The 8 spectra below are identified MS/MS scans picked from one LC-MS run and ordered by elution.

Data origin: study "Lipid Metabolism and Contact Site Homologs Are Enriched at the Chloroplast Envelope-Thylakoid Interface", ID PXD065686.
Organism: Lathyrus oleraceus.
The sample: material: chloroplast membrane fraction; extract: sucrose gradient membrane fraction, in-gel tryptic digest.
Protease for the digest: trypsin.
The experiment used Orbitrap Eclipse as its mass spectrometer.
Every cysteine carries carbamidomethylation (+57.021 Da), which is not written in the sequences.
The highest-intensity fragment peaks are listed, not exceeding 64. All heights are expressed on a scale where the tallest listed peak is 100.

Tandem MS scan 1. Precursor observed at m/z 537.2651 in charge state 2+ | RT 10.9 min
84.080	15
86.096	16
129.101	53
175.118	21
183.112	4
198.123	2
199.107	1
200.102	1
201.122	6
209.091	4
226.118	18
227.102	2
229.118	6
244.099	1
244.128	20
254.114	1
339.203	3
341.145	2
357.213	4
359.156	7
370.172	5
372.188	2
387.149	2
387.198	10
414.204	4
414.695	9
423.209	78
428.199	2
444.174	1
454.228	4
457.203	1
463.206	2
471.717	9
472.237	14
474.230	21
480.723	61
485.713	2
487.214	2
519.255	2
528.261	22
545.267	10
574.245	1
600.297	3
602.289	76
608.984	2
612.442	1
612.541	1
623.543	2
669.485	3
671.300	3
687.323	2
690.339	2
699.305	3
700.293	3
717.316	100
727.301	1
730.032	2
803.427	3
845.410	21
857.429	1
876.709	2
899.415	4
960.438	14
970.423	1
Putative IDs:
  IDKDGASPDR [near certain, 99%]
Marked peaks:
84.080	15	K-NH3 immonium
86.096	16	L/I immonium
129.101	53	?
175.118	21	y1
183.112	4	?
198.123	2	?
199.107	1	?
200.102	1	?
201.122	6	a2
209.091	4	?
226.118	18	?
227.102	2	?
229.118	6	b2
244.099	1	?
244.128	20	DK internal
254.114	1	?
339.203	3	b3-H2O
341.145	2	?
357.213	4	b3
359.156	7	DKD internal
370.172	5	y3-NH3
372.188	2	KDGA internal
387.149	2	?
387.198	10	y3
414.204	4	y8-H2O^2
414.695	9	y8-NH3^2
423.209	78	y8^2
428.199	2	?
444.174	1	?
454.228	4	b4-H2O
457.203	1	y4-NH3
463.206	2	?
471.717	9	y9-H2O^2
472.237	14	b4
474.230	21	y4
480.723	61	y9^2
485.713	2	?
487.214	2	?
519.255	2	?
528.261	22	precursor-H2O^2
545.267	10	y5
574.245	1	?
600.297	3	b6
602.289	76	y6
608.984	2	?
612.442	1	?
612.541	1	?
623.543	2	?
669.485	3	?
671.300	3	?
687.323	2	?
690.339	2	?
699.305	3	y7-H2O
700.293	3	y7-NH3
717.316	100	y7
727.301	1	?
730.032	2	?
803.427	3	?
845.410	21	y8
857.429	1	?
876.709	2	?
899.415	4	b9
960.438	14	y9
970.423	1	?

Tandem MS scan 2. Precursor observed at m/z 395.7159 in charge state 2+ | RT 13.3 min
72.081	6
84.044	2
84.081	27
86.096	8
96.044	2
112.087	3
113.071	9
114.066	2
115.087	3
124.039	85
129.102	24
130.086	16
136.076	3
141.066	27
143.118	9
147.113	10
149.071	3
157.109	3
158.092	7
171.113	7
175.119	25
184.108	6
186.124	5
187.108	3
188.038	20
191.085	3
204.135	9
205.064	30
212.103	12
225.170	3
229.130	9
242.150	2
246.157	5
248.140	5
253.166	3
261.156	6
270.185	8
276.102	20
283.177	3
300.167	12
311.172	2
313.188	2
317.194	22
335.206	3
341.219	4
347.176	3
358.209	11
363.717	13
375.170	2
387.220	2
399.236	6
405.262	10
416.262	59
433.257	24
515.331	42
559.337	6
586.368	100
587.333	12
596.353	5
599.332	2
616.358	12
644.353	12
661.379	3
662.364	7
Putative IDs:
  GM[+15.9949]AVVAAR [near certain, 99%]
Marked peaks:
72.081	6	V immonium
84.044	2	?
84.081	27	?
86.096	8	?
96.044	2	?
112.087	3	R-NH3 immonium
113.071	9	?
114.066	2	?
115.087	3	?
124.039	85	?
129.102	24	?
130.086	16	?
136.076	3	?
141.066	27	b2-CH4SO
143.118	9	AV-CO internal
147.113	10	?
149.071	3	?
157.109	3	y1-H2O
158.092	7	y1-NH3
171.113	7	AV internal
175.119	25	y1
184.108	6	?
186.124	5	?
187.108	3	?
188.038	20	?
191.085	3	?
204.135	9	?
205.064	30	b2
212.103	12	b3-CH4SO
225.170	3	?
229.130	9	y2-NH3
242.150	2	VAA internal
246.157	5	y2
248.140	5	?
253.166	3	?
261.156	6	?
270.185	8	?
276.102	20	b3
283.177	3	?
300.167	12	y3-NH3
311.172	2	b4-CH4SO
313.188	2	?
317.194	22	y3
335.206	3	?
341.219	4	AVVA internal
347.176	3	a4
358.209	11	?
363.717	13	precursor-CH4SO^2
375.170	2	b4
387.220	2	?
399.236	6	y4-NH3
405.262	10	?
416.262	59	y4
433.257	24	?
515.331	42	y5
559.337	6	?
586.368	100	y6
587.333	12	?
596.353	5	?
599.332	2	?
616.358	12	?
644.353	12	?
661.379	3	?
662.364	7	?
Another precursor seems to contribute: RLYPGGK [z=2] - y1 at 147.113; y2 at 204.135; y3 at 261.156; y4 at 358.209; b3 at 433.257; b5 at 587.333; b6 at 644.353

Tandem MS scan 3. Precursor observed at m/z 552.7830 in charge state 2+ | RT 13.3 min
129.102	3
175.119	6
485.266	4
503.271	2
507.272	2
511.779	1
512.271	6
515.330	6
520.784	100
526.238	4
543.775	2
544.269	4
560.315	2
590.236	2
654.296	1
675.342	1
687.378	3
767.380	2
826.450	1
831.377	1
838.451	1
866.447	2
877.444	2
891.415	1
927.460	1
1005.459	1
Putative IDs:
  NM[+15.9949]RGDQLVR [near certain, 99%]
Marked peaks:
129.102	3	?
175.119	6	y1
485.266	4	?
503.271	2	?
507.272	2	?
511.779	1	?
512.271	6	?
515.330	6	y4
520.784	100	precursor-CH4SO^2
526.238	4	b5-CH4SO
543.775	2	precursor-H2O^2
544.269	4	precursor-NH3^2
560.315	2	?
590.236	2	b5
654.296	1	b6-CH4SO
675.342	1	?
687.378	3	y6
767.380	2	b7-CH4SO
826.450	1	y7-NH3
831.377	1	b7
838.451	1	?
866.447	2	b8-CH4SO
877.444	2	?
891.415	1	?
927.460	1	?
1005.459	1	?

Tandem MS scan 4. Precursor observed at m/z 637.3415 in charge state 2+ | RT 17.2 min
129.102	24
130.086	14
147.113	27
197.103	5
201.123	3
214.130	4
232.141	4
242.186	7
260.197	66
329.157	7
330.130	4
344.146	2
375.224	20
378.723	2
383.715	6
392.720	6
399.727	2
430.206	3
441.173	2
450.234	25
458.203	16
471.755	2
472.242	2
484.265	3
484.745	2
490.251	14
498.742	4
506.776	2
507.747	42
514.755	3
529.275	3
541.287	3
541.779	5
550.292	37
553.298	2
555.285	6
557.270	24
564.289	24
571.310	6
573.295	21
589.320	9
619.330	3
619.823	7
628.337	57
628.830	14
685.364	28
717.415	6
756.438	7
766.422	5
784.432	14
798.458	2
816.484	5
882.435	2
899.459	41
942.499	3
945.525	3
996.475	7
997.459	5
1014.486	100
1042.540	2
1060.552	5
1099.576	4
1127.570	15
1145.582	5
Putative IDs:
  GRDEVKVDDLK [near certain, 99%]
Marked peaks:
129.102	24	y1-H2O
130.086	14	y1-NH3
147.113	27	y1
197.103	5	b2-NH3
201.123	3	?
214.130	4	b2
232.141	4	?
242.186	7	y2-H2O
260.197	66	y2
329.157	7	b3
330.130	4	VDD internal
344.146	2	DEV internal
375.224	20	y3
378.723	2	?
383.715	6	b7-H2O^2
392.720	6	b7^2
399.727	2	?
430.206	3	a4
441.173	2	b4-NH3
450.234	25	b8^2
458.203	16	b4
471.755	2	?
472.242	2	y4-H2O
484.265	3	?
484.745	2	?
490.251	14	y4
498.742	4	b9-H2O^2
506.776	2	?
507.747	42	b9^2
514.755	3	?
529.275	3	a5
541.287	3	?
541.779	5	?
550.292	37	?
553.298	2	?
555.285	6	b10-H2O^2
557.270	24	b5
564.289	24	b10^2
571.310	6	y5-H2O
573.295	21	?
589.320	9	y5
619.330	3	?
619.823	7	?
628.337	57	precursor-H2O^2
628.830	14	precursor-NH3^2
685.364	28	b6
717.415	6	y6
756.438	7	a7
766.422	5	b7-H2O
784.432	14	b7
798.458	2	?
816.484	5	y7
882.435	2	b8-NH3
899.459	41	b8
942.499	3	?
945.525	3	y8
996.475	7	b9-H2O
997.459	5	b9-NH3
1014.486	100	b9
1042.540	2	y9-H2O
1060.552	5	y9
1099.576	4	a10
1127.570	15	b10
1145.582	5	?

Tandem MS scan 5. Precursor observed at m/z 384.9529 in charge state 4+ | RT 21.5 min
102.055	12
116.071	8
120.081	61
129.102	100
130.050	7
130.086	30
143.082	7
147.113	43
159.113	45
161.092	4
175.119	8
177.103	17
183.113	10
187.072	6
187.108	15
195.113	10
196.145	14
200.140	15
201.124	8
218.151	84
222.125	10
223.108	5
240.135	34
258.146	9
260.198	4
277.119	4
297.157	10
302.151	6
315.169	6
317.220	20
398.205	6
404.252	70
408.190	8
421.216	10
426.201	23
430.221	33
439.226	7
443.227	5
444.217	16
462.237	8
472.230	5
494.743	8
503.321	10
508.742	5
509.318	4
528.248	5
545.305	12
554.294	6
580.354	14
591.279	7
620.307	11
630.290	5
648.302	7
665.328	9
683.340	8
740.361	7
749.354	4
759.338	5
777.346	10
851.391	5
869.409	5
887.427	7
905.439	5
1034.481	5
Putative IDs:
  EKGEKEGFEVSVAK [near certain, 99%]
Marked peaks:
102.055	12	a1
116.071	8	?
120.081	61	F immonium
129.102	100	y1-H2O
130.050	7	?
130.086	30	y1-NH3
143.082	7	?
147.113	43	y1
159.113	45	y3^2
161.092	4	?
175.119	8	?
177.103	17	?
183.113	10	?
187.072	6	GE internal
187.108	15	VS internal
195.113	10	?
196.145	14	?
200.140	15	y2-H2O
201.124	8	y2-NH3
218.151	84	y2
222.125	10	?
223.108	5	?
240.135	34	b2-H2O
258.146	9	b2
260.198	4	?
277.119	4	FE internal
297.157	10	b3-H2O
302.151	6	?
315.169	6	b3
317.220	20	y3
398.205	6	?
404.252	70	y4
408.190	8	?
421.216	10	?
426.201	23	b4-H2O
430.221	33	?
439.226	7	?
443.227	5	?
444.217	16	?
462.237	8	KEGF internal
472.230	5	?
494.743	8	?
503.321	10	y5
508.742	5	b9-H2O^2
509.318	4	?
528.248	5	?
545.305	12	?
554.294	6	b5-H2O
580.354	14	?
591.279	7	?
620.307	11	?
630.290	5	?
648.302	7	?
665.328	9	?
683.340	8	b6-H2O
740.361	7	b7-H2O
749.354	4	?
759.338	5	?
777.346	10	?
851.391	5	?
869.409	5	?
887.427	7	b8-H2O
905.439	5	b8
1034.481	5	b9

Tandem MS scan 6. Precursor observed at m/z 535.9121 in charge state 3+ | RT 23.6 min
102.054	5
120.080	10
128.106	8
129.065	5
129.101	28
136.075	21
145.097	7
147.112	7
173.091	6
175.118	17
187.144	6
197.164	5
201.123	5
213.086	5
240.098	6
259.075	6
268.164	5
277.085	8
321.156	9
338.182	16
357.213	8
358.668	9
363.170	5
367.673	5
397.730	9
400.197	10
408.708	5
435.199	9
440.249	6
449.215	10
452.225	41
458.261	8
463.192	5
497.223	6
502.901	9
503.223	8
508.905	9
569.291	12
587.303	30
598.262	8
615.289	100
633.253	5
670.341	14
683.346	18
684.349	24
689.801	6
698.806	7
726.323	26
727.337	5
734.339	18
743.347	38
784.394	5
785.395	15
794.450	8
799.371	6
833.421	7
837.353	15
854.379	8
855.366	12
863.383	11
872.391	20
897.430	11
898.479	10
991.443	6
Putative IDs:
  KLDTEM[+15.9949]EQYNYR [near certain, 99%]
Marked peaks:
102.054	5	E immonium
120.080	10	?
128.106	8	?
129.065	5	?
129.101	28	?
136.075	21	Y immonium
145.097	7	?
147.112	7	?
173.091	6	?
175.118	17	y1
187.144	6	?
197.164	5	?
201.123	5	?
213.086	5	?
240.098	6	?
259.075	6	EM[+15.9949]-H2O internal
268.164	5	?
277.085	8	EM[+15.9949] internal
321.156	9	y2-NH3
338.182	16	y2
357.213	8	b3
358.668	9	b6-H2O^2
363.170	5	?
367.673	5	b6^2
397.730	9	?
400.197	10	?
408.708	5	?
435.199	9	y3-NH3
440.249	6	b4-H2O
449.215	10	?
452.225	41	y3
458.261	8	b4
463.192	5	?
497.223	6	?
502.901	9	?
503.223	8	?
508.905	9	?
569.291	12	b5-H2O
587.303	30	b5
598.262	8	y4-NH3
615.289	100	y4
633.253	5	?
670.341	14	b6-CH4SO
683.346	18	?
684.349	24	?
689.801	6	?
698.806	7	?
726.323	26	y5-NH3
727.337	5	?
734.339	18	b6
743.347	38	y5
784.394	5	?
785.395	15	?
794.450	8	?
799.371	6	?
833.421	7	?
837.353	15	?
854.379	8	y6-H2O
855.366	12	y6-NH3
863.383	11	b7
872.391	20	y6
897.430	11	?
898.479	10	?
991.443	6	b8

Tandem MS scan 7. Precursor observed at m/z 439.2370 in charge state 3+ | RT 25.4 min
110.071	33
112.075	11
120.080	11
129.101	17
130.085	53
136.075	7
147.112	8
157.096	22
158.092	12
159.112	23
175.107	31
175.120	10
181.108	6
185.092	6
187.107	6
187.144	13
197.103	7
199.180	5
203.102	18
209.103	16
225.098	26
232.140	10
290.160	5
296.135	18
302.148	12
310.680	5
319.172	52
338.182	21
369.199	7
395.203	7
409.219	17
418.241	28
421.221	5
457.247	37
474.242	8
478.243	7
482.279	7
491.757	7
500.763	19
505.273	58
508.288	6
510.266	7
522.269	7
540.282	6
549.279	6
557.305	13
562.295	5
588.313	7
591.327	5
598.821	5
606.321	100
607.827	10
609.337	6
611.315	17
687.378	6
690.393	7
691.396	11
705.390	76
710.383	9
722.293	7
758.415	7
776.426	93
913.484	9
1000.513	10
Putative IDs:
  TTLSHAVTSVSGR [near certain, 99%]
Marked peaks:
110.071	33	H immonium
112.075	11	?
120.080	11	?
129.101	17	?
130.085	53	?
136.075	7	?
147.112	8	?
157.096	22	?
158.092	12	y1-NH3
159.112	23	SV-CO internal
175.107	31	a2
175.120	10	y1
181.108	6	HA-CO internal
185.092	6	b2-H2O
187.107	6	SV internal
187.144	13	?
197.103	7	SH-CO internal
199.180	5	?
203.102	18	b2
209.103	16	HA internal
225.098	26	SH internal
232.140	10	y2
290.160	5	?
296.135	18	SHA internal
302.148	12	y3-NH3
310.680	5	?
319.172	52	y3
338.182	21	LSH internal
369.199	7	?
395.203	7	SHAV internal
409.219	17	LSHA internal
418.241	28	y4
421.221	5	?
457.247	37	y9^2
474.242	8	?
478.243	7	?
482.279	7	?
491.757	7	y10-H2O^2
500.763	19	y10^2
505.273	58	y5
508.288	6	?
510.266	7	?
522.269	7	b5-H2O
540.282	6	b5
549.279	6	?
557.305	13	y11^2
562.295	5	b12-H2O^2
588.313	7	y6-H2O
591.327	5	?
598.821	5	y12-H2O^2
606.321	100	y6
607.827	10	y12^2
609.337	6	?
611.315	17	b6
687.378	6	y7-H2O
690.393	7	?
691.396	11	?
705.390	76	y7
710.383	9	b7
722.293	7	?
758.415	7	y8-H2O
776.426	93	y8
913.484	9	y9
1000.513	10	y10

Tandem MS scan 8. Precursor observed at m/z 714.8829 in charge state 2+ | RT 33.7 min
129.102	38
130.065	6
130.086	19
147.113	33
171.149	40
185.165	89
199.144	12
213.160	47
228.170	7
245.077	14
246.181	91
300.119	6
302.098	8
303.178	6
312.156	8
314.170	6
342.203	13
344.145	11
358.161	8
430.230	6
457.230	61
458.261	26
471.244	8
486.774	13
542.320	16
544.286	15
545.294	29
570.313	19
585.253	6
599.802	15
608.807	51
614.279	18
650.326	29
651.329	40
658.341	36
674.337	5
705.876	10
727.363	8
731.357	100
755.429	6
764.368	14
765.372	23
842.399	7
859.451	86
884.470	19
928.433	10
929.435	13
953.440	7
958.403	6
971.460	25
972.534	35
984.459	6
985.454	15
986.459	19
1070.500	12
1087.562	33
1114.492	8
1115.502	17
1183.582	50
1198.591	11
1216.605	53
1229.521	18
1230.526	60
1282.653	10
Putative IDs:
  LVEDIKGESPDVK [near certain, 99%]
Marked peaks:
129.102	38	y1-H2O
130.065	6	?
130.086	19	y1-NH3
147.113	33	y1
171.149	40	?
185.165	89	a2
199.144	12	?
213.160	47	b2
228.170	7	y2-H2O
245.077	14	ED internal
246.181	91	y2
300.119	6	SPD internal
302.098	8	?
303.178	6	?
312.156	8	PDV internal
314.170	6	?
342.203	13	b3
344.145	11	VED internal
358.161	8	EDI internal
430.230	6	y8^2
457.230	61	b4
458.261	26	y4
471.244	8	?
486.774	13	y9^2
542.320	16	a5
544.286	15	y10^2
545.294	29	y5
570.313	19	b5
585.253	6	?
599.802	15	y11-H2O^2
608.807	51	y11^2
614.279	18	?
650.326	29	?
651.329	40	?
658.341	36	y12^2
674.337	5	y6
705.876	10	precursor-H2O^2
727.363	8	?
731.357	100	y7
755.429	6	b7
764.368	14	?
765.372	23	?
842.399	7	?
859.451	86	y8
884.470	19	b8
928.433	10	?
929.435	13	?
953.440	7	?
958.403	6	?
971.460	25	?
972.534	35	y9
984.459	6	?
985.454	15	?
986.459	19	?
1070.500	12	?
1087.562	33	y10
1114.492	8	?
1115.502	17	?
1183.582	50	b11
1198.591	11	y11-H2O
1216.605	53	y11
1229.521	18	?
1230.526	60	?
1282.653	10	b12